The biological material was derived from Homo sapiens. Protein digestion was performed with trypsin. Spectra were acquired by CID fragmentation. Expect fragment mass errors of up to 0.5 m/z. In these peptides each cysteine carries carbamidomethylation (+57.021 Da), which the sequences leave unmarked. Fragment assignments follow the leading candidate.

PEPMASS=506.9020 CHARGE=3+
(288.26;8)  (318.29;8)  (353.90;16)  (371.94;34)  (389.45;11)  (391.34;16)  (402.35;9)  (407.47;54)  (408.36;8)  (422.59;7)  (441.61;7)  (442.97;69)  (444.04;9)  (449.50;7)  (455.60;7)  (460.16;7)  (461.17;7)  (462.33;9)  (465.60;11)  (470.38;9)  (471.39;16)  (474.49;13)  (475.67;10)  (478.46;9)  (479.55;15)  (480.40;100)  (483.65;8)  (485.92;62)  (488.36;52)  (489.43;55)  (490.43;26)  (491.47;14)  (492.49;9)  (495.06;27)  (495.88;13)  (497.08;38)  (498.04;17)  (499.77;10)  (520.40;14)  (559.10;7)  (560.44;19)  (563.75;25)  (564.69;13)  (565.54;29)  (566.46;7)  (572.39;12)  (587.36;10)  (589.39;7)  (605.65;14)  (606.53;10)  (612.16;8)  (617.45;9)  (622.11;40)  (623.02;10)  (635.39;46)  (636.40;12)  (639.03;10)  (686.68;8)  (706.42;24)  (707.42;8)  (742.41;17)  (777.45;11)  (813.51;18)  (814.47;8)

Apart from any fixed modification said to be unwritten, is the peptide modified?
Yes. Modification(s): acetylation on K6.

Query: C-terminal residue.
It is arginine (R).

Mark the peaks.
y5++ at 318.29 | b6++ at 371.94 | y7++ at 389.45 | y3 at 391.34 | b7++ at 407.47 | b8++ at 442.97 | y8++ at 474.49 | y4 at 520.40 | b5 at 572.39 | y5 at 635.39 | y5 M+1 at 636.40 | y11++ at 639.03 | y6 at 706.42 | y6 M+1 at 707.42 | b6 at 742.41 | y7 at 777.45 | b7 at 813.51 | b7 M+1 at 814.47

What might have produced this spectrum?
LEEAEK(ac)AADESER
Assignment confidence: 90%

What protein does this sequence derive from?
Tropomyosin beta chain (TPM2, P07951), residues 113 to 125; number of other genes with the same peptide: 3.

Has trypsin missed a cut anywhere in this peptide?
Missed sites: 0.